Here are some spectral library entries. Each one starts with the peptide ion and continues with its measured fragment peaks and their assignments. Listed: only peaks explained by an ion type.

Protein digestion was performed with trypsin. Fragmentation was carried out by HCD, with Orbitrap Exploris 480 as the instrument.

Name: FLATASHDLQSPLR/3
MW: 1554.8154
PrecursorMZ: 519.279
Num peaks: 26
110.071 9 H immonium
120.081 100 F immonium
145.097 5 int(AT-28)
155.082 4 int(AT-18)
157.133 9 int(LA-28)
159.076 5 int(AS)
173.092 6 int(AT)
175.119 11 y1
185.128 8 int(LA)
233.164 63 a2
261.159 17 b2
385.255 6 y3
472.287 10 y4
483.261 12 y8(2+)
526.776 9 y9(2+)
562.293 8 y10(2+)
600.346 10 y5
612.818 13 y11(2+)
639.335 12 y12-18(2+)
648.338 45 y12(2+)
704.880 7 y13(2+)
713.431 10 y6
828.456 22 y7
965.513 11 y8
1052.550 7 y9
1123.576 7 y10
Estimated probability: 0.99

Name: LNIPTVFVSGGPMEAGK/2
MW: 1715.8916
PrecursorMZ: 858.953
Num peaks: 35
120.081 4 F immonium
129.102 3 y1-18
147.113 3 y1
171.113 4 int(PT-28)
181.097 6 int(PT-18)
183.149 3 int(IP-28)
186.123 2 y2-18
199.107 7 int(PT)
200.139 6 a2
204.134 5 y2
211.107 5 b2-17
211.143 2 int(IP)
228.134 100 b2
275.172 6 y3
280.165 8 int(PTV-18)
298.176 9 int(PTV)
313.222 2 a3
325.185 2 int(NIP)
341.217 12 b3
445.244 8 int(PTVF)
544.311 6 int(PTVFV)
620.370 3 b6-18
621.365 2 b6-17
632.306 6 y6
638.385 5 b6
688.847 18 y14(2+)
745.393 5 y15(2+)
746.348 19 y8
833.380 40 y9
932.448 24 y10
1079.518 45 y11
1178.583 12 y12
1279.625 10 y13
1358.672 5 y14-18
1376.687 73 y14
Estimated probability: 0.99